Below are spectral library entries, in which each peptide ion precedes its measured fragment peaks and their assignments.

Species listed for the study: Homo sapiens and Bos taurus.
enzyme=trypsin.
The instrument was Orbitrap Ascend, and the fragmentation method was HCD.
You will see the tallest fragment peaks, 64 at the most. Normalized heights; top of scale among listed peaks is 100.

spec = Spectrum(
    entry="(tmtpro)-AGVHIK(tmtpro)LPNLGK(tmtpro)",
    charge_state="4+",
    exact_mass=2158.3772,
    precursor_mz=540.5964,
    data=[(164.174, 13), (305.208, 21), (335.202, 48, "b4^2+"), (335.698, 22), (388.284, 28), (405.263, 16), (405.593, 100, "b6^3+"), (433.272, 19, "b2"), (434.287, 16, "y1-17"), (443.292, 85, "b7^3+"), (443.621, 30), (451.312, 16, "y1"), (508.325, 42), (526.337, 14), (532.337, 49, "b3"), (551.347, 20, "b10^3+"), (621.429, 22, "y3"), (664.447, 24, "b7^2+"), (668.754, 79), (669.385, 22, "b4"), (689.435, 18), (732.455, 18), (733.449, 32), (733.968, 47), (832.517, 71, "y5")]
)
Probability correct: 99%

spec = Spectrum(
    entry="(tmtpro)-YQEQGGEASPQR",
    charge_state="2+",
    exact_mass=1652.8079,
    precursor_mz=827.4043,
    data=[(162.252, 1), (166.527, 5), (166.636, 2), (175.118, 5, "y1"), (192.440, 1), (226.118, 2), (230.169, 4), (305.214, 3), (383.200, 5, "y3-17"), (400.229, 5, "y3"), (440.274, 2, "a1"), (468.275, 7, "b1"), (487.253, 2, "y4"), (558.288, 7, "y5"), (596.330, 3, "b2"), (725.369, 4, "b3"), (795.359, 2), (801.370, 5, "y8"), (818.406, 5, "parent-18^2+"), (818.893, 8, "parent-17^2+"), (819.381, 4), (853.417, 3, "b4"), (929.429, 4, "y9"), (967.472, 2, "b6"), (1058.466, 4, "y10"), (1096.522, 6, "b7"), (1167.568, 3, "b8"), (1169.522, 2, "y11-17"), (1186.548, 7, "y11"), (1236.550, 2, "b9-18"), (1254.579, 6, "b9"), (1349.630, 3), (1350.508, 1), (1424.642, 4), (1425.550, 2), (1479.696, 2, "b11"), (1480.764, 3), (1481.677, 9), (1482.658, 4), (1497.749, 5), (1498.695, 100), (1500.655, 1), (1515.338, 2), (1527.745, 7)]
)
Probability correct: 99%

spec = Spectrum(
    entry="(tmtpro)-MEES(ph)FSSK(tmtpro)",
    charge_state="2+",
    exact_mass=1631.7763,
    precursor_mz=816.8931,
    data=[(153.298, 2), (174.152, 6), (175.117, 3), (230.169, 22), (248.191, 2), (305.212, 13, "tag ion"), (323.222, 2), (388.284, 6), (408.256, 3, "a1"), (420.237, 2), (436.251, 7, "b1"), (451.316, 10, "y1"), (535.263, 2), (538.346, 4, "y2"), (565.293, 5, "b2"), (619.406, 4), (623.362, 4), (625.378, 5, "y3"), (663.851, 3), (694.333, 5, "b3"), (758.895, 7), (762.732, 9), (763.066, 7), (763.350, 6, "b4-98"), (767.900, 100, "parent-98^2+"), (769.069, 3), (772.443, 5, "y4"), (776.905, 29), (784.065, 2), (784.399, 4), (790.398, 3), (795.392, 5), (795.725, 5), (800.923, 3), (801.091, 3), (803.925, 2), (807.879, 4, "parent-18^2+"), (834.400, 4), (841.471, 3, "y5-98"), (866.390, 2), (910.418, 3, "b5-98"), (926.487, 2), (929.687, 5), (929.885, 3), (949.280, 2), (949.477, 2), (970.507, 4, "y6-98"), (1066.033, 6), (1098.036, 2), (1099.556, 4, "y7-98"), (1122.568, 2), (1122.822, 3), (1170.575, 2), (1230.590, 2), (1305.635, 6), (1326.685, 2), (1361.659, 7), (1378.677, 25), (1379.676, 45), (1396.693, 4), (1397.689, 7), (1445.729, 2), (1476.662, 3), (1477.652, 7)]
)
Probability correct: 99%

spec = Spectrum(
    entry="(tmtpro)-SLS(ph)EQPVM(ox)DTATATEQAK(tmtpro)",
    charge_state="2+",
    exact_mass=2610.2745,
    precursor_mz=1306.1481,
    data=[(136.184, 4), (139.739, 6), (170.939, 2), (175.117, 4), (191.519, 2), (227.619, 3), (230.168, 12), (298.334, 2), (305.213, 7, "tag ion"), (392.242, 7, "b1"), (418.294, 5), (451.316, 14, "y1"), (489.332, 3), (505.327, 6, "b2"), (522.352, 12, "y2"), (548.369, 6), (574.345, 5, "b3-98"), (650.411, 4, "y3"), (703.390, 7, "b4-98"), (755.351, 3), (779.453, 7, "y4"), (803.450, 4), (822.421, 4), (831.445, 24, "b5-98"), (833.499, 4), (837.934, 3), (842.430, 2), (880.497, 6, "y5"), (884.388, 3), (929.422, 7, "b5"), (951.537, 4, "y6"), (1027.567, 4, "b7-98"), (1052.586, 4, "y7"), (1054.011, 3), (1097.533, 4), (1123.618, 3, "y8"), (1188.137, 2), (1199.676, 3), (1208.671, 7), (1208.989, 12), (1216.642, 9), (1217.662, 3), (1224.662, 4, "y9"), (1225.145, 5), (1225.649, 70), (1234.652, 5), (1248.647, 22), (1257.150, 5, "parent-98^2+"), (1257.649, 100), (1266.656, 4), (1274.633, 14), (1297.631, 7, "parent-17^2+"), (1340.691, 4), (1618.844, 6, "y13-64"), (1619.851, 9, "y13-64 isotope"), (1682.847, 4, "y13"), (1683.847, 11), (1782.894, 3), (1940.971, 3)]
)
Probability correct: 90%